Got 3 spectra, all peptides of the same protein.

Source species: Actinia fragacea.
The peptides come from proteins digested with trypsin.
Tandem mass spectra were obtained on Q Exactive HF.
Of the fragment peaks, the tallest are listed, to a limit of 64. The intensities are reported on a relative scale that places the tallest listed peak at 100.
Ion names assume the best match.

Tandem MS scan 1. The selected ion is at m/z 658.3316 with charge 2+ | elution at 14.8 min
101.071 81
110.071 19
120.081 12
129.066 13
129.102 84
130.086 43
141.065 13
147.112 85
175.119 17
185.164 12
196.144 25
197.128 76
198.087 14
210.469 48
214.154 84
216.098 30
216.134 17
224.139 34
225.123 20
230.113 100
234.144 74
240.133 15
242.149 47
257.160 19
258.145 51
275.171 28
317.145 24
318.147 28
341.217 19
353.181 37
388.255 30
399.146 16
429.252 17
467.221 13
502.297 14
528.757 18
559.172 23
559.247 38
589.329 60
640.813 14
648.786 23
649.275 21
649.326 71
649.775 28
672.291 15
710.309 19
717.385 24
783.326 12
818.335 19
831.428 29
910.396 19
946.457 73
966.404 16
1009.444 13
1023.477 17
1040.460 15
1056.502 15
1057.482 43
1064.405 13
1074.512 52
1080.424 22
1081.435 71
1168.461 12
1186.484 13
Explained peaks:
y1	147.11
y2	275.17
y3	388.26
y4	502.30
y5	589.33
y6	717.39
y7	831.43
y8	946.46
y9	1074.51
b2	242.15
y1-H2O	129.10
y1-NH3	130.09
y2-H2O	257.16
y2-NH3	258.15
y9-H2O	1056.50
y9-NH3	1057.48
y9-H2O^2+	528.76
b2-H2O	224.14
b2-NH3	225.12
b3-NH3	353.18
b4-H2O	467.22
b6-NH3	710.31
b8-H2O	910.40
b9-H2O	1023.48
a1	101.07
a2	214.15
precursor-H2O^2+	649.33
int(QS-H2O)	198.09
int(QS)	216.10
Assignment: QLQDNQSNLQK [confident]

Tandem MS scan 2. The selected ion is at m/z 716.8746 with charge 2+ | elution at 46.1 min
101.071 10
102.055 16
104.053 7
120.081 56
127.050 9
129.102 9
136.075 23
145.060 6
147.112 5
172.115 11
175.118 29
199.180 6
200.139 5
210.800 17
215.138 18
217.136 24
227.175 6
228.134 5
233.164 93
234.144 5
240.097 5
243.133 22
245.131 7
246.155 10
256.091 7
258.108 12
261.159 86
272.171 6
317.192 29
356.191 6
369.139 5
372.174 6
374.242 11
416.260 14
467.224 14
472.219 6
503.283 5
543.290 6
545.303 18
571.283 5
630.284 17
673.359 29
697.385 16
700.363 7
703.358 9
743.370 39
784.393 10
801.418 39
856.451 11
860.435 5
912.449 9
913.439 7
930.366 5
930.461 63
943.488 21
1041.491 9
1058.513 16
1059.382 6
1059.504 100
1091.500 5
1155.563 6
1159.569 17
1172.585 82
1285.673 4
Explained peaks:
y1	175.12
y2	246.16
y3	317.19
y4	416.26
y5	545.30
y6	673.36
y7	801.42
y8	930.46
y9	1059.50
y10	1172.59
y11	1285.67
b2	261.16
b3	374.24
b4	503.28
y7-NH3	784.39
y8-H2O	912.45
y8-NH3	913.44
y9-H2O	1041.49
y10-NH3	1155.56
a2	233.16
int(LL-CO)	199.18
int(LE-CO)	215.14
int(LL)	227.18
int(EQ-H2O)	240.10
int(LE)	243.13
int(EQ)	258.11
int(LEE)	372.17
immonium Q	101.07
immonium E	102.06
immonium F	120.08
Assignment: FLLEEQQEVAAR [confident]

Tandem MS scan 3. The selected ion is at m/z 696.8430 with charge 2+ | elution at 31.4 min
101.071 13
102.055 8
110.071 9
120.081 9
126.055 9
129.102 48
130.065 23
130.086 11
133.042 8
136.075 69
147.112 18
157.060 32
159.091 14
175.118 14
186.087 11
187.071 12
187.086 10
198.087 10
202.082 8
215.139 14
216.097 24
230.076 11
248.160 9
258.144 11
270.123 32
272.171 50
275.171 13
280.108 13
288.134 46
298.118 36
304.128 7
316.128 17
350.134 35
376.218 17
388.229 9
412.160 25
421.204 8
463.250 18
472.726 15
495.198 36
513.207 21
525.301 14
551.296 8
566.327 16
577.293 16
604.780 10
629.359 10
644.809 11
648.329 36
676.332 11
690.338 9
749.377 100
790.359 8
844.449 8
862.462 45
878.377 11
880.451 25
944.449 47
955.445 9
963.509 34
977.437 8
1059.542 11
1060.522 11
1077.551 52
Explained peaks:
y1	147.11
y2	275.17
y3	376.22
y4	463.25
y5	577.29
y6	648.33
y7	749.38
y8	862.46
y9	963.51
y10	1077.55
b2	316.13
y1-H2O	129.10
y1-NH3	130.09
y2-NH3	258.14
y8-H2O	844.45
y10-H2O	1059.54
y10-NH3	1060.52
b2-H2O	298.12
b3-H2O	412.16
b4-H2O	513.21
a1	102.06
a2	288.13
int(AN)	186.09
int(NT-H2O)	198.09
int(NS)	202.08
int(TL)	215.14
int(NT)	216.10
immonium Q	101.07
immonium W	159.09
Assignment: EWNTLTANSTQK [confident]

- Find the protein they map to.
  Phosphoinositide phospholipase C (LOC116296605, A0A6P8HYY3, Actinia tenebrosa).

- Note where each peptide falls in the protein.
  EWNTLTANSTQK (168-179), FLLEEQQEVAAR (256-267), QLQDNQSNLQK (1272-1282).

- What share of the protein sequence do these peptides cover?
  3% coverage, from 35 of 1298 residues.